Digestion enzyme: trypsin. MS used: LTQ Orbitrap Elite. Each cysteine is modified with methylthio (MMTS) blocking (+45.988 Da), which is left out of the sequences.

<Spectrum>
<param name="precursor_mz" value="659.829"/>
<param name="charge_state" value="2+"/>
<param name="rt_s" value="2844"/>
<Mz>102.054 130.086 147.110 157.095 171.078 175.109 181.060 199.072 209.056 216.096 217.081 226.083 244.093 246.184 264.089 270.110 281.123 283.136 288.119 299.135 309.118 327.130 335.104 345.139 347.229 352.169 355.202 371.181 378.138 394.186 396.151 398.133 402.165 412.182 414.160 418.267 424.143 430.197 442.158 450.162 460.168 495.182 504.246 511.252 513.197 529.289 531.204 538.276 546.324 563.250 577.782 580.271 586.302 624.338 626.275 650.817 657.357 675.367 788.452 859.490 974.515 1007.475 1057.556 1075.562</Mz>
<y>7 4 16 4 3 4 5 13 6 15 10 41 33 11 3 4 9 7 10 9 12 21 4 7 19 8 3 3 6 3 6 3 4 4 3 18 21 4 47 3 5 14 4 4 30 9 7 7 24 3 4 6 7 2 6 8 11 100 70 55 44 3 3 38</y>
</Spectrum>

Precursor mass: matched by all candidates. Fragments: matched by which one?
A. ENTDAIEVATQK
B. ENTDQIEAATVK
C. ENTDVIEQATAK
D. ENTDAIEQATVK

D, ENTDAIEQATVK.

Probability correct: 0.99
Marked peaks:
147.110: y1 +K
246.184: y2 +V
347.229: y3 +T
418.267: y4 +A
546.324: y5 +Q
675.367: y6 +E
788.452: y7 +I
859.490: y8 +A
974.515: y9 +D
1075.562: y10 +T
244.093: b2 +EN
345.139: b3 +T
460.168: b4 +D
531.204: b5 +A
130.086: y1-NH3
657.357: y6-H2O
1057.556: y10-H2O
586.302: y11-H2O++
226.083: b2-H2O
327.130: b3-H2O
442.158: b4-H2O
513.197: b5-H2O
626.275: b6-H2O
102.054: a1
216.096: a2
650.817: precursor-H2O++
199.072: internal TD-H2O
217.081: internal TD
270.110: internal TDA-H2O
288.119: internal TDA
402.165: internal NTDA